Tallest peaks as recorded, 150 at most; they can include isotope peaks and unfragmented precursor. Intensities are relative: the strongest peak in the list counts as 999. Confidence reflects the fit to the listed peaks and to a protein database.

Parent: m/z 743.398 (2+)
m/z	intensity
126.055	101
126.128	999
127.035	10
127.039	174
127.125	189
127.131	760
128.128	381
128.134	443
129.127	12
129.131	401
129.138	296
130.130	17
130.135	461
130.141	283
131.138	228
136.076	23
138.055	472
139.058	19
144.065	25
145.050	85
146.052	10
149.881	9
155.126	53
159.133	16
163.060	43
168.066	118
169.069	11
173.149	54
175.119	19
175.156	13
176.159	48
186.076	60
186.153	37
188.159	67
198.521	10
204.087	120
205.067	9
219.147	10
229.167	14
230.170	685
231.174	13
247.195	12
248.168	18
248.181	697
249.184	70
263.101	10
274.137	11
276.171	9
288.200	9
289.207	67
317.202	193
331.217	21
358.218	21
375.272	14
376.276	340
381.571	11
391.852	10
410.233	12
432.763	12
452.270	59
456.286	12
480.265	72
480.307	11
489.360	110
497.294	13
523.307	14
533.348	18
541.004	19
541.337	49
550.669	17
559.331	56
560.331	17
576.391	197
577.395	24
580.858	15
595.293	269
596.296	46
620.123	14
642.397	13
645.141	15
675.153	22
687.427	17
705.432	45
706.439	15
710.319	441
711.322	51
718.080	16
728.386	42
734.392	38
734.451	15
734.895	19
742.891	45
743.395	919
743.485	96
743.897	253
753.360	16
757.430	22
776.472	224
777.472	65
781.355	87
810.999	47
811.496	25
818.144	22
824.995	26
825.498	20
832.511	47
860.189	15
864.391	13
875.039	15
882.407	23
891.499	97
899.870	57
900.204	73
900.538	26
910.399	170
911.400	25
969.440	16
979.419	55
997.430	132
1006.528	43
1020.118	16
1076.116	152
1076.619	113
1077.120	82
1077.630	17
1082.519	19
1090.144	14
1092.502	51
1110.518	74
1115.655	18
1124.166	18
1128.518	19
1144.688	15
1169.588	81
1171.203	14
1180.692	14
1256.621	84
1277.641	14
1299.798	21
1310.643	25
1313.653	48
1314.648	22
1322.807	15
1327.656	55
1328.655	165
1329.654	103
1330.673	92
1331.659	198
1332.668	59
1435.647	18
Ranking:
* (+229.16)-SYDDAESLK(+229.16) (prob. 0.99)
PTMs: a TMT 6/10/11-plex tag on the N-terminus and a TMT 6/10/11-plex tag on K9 | Formula: C59[13C]8H106N12[15N]2O23 | Theoretical neutral mass: 1484.7764 Da | Protein match: DNA topoisomerase 2-beta (TOP2B, Q02880) | Measured neutral mass: 1484.781 Da | Residues the ladder does not order: none
Peak labels: reporter 126.13; reporter 127.13; reporter 127.13; reporter 128.13; reporter 128.13; reporter 129.13; reporter 129.13; reporter 129.14; reporter 130.13; reporter 130.14; reporter 130.14; reporter 131.14; Imm-Y 136.08; whole tag 230.17; whole tag M+1 231.17; a1+ 289.21; b1+ 317.20; y1+ 376.28; a2+ 452.27; b2+ 480.27; y2+ 489.36; y3+ 576.39; y3+ M+1 577.40; b3+ 595.29; b3+ M+1 596.30; y4-H2O+ 687.43; y4+ 705.43; y4+ M+1 706.44; b4+ 710.32; b4+ M+1 711.32; precursor-H2O++ 734.39; precursor-H2O++ M+1 734.90; precursor++ 743.40; precursor++ M+1 743.90; a5+ 753.36; y5+ 776.47; y5+ M+1 777.47; b5+ 781.36; a6+ 882.41; y6+ 891.50; b6+ 910.40; b6+ M+1 911.40; a7+ 969.44; b7-H2O+ 979.42; b7+ 997.43; y7+ 1006.53; a8+ 1082.52; b8-H2O+ 1092.50; b8+ 1110.52; y8+ 1169.59

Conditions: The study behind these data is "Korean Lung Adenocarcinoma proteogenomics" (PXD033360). Origin (species): Homo sapiens. Experimental condition: material: lung tissue; clinical group: never-smoker lung adenocarcinoma without EGFR or ALK alteration; extract: tryptic peptides, high-pH reversed-phase fraction, global proteome; fraction: 20. Proteins were proteolysed with trypsin. Peptides were fragmented with HCD and the spectra were recorded on Q Exactive.